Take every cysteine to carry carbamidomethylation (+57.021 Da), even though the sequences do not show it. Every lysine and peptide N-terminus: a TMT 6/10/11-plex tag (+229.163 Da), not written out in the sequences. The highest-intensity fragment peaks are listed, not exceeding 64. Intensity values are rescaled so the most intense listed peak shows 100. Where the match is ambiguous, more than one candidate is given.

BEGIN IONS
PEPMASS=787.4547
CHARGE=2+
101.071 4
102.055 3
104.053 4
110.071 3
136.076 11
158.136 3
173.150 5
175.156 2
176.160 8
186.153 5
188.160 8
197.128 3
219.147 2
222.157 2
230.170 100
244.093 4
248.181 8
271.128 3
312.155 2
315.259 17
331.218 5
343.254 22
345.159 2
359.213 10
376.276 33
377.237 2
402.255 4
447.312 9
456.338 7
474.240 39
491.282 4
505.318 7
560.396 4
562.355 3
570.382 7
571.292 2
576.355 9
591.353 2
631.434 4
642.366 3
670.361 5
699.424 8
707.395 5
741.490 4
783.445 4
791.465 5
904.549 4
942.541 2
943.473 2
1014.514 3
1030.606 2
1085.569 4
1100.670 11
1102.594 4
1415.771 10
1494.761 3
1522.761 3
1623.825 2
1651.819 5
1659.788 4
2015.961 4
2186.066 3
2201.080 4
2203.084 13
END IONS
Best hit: EDPVLCALAK (prob. 0.99)
Modifications: only the fixed ones
Elemental formula: C64[13C]8H122N14[15N]2O20S
Precursor error: -0.2 ppm
Share of listed intensity explained: 51%
Bonds covered: 9 of 9
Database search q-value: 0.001
Observed mass: 1572.895 Da
Termini: one end was not made by the enzyme
Order not shown by the fragments: none
Annotation:
- E immonium, 102.055
- intact tag, 230.170
- internal DPV, 312.155
- a1+, 331.218
- internal LCA, 345.159
- b1+, 359.213
- y1+, 376.276
- y2+, 447.312
- b2+, 474.240
- y3+, 560.396
- b3+, 571.292
- y4+, 631.434
- a4+, 642.366
- b4+, 670.361
- b5+, 783.445
- y5+, 791.465
- y6+, 904.549
- b6+, 943.473
- b7+, 1014.514
- y8+, 1100.670

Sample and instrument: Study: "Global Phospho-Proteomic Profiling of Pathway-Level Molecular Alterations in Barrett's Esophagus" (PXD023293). Species: Homo sapiens. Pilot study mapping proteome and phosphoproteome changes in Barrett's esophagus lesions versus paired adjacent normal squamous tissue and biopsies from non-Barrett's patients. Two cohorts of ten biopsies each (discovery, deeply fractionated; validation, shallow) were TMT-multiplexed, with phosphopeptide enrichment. Conditions of this sample: material: esophageal biopsy; multiplexed: Barrett's esophagus, paired adjacent normal and non-Barrett's control biopsies. Digestion protease: trypsin. Note that the instrument was Q Exactive HF-X. Multiply charged fragments may be listed at their singly charged m/z, since the data were charge-deconvoluted.